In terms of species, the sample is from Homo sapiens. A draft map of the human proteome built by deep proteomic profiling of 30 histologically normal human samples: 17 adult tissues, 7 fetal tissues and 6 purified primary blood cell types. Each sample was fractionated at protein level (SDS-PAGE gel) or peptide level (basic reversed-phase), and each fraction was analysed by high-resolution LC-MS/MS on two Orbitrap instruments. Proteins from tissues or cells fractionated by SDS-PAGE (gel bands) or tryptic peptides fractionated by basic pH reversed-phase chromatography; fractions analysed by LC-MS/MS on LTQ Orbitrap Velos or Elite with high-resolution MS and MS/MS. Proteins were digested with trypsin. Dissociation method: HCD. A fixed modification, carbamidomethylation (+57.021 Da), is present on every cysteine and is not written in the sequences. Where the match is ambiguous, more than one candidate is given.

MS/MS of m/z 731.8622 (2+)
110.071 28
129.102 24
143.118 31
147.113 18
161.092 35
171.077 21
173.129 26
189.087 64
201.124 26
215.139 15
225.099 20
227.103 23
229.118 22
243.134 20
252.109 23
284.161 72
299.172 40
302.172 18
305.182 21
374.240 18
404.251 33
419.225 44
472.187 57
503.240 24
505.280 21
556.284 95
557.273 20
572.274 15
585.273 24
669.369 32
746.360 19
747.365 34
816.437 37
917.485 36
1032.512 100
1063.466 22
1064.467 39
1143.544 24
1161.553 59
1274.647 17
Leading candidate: TSLEN(deam)TFIHNTGK
Reliability: high, 99%
Close rivals: none in contention
Mods: deamidation on N5
Elemental formula: C63H99N17O23
Monoisotopic mass: 1461.7100 Da
Intensity explained: 66%
Organism: Homo sapiens
Observed mass: 1461.710 Da
Annotation:
110.071	imm H
129.102	y1-H2O
147.113	y1
161.092	a2
171.077	b2-H2O
173.129	internal SL-CO
189.087	b2
201.124	internal SL
215.139	internal LE-CO
243.134	internal LE
252.109	internal HN
284.161	b3-H2O
302.172	b3
305.182	y3
419.225	y4
556.284	y5
572.274	y10-H2O++
669.369	y6
816.437	y7
917.485	y8
1032.512	y9
1143.544	y10-H2O
1161.553	y10
1274.647	y11